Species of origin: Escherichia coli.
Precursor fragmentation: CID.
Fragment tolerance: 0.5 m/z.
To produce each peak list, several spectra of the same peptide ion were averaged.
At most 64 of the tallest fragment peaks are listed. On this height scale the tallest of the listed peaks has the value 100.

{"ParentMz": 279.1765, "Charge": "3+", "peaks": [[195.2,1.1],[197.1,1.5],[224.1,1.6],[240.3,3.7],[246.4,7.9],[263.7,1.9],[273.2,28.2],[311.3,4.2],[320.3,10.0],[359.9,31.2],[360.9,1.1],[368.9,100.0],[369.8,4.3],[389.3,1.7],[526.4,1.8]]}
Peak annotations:
246.4: y6^3
273.2: precursor-H2O^3
311.3: y5-H2O^2
320.3: y5^2
359.9: y6-H2O^2
368.9: y6^2
Top hit: VPLHTLR
Probability correct: 0.99
Runners-up: none in contention
Calculated mass: 834.5076 Da
Backbone bonds with an ion: 2 of 6
Protein: Small ribosomal subunit protein uS3 (rpsC, P0A7V3)
Residues whose order the peaks leave open: L3-R7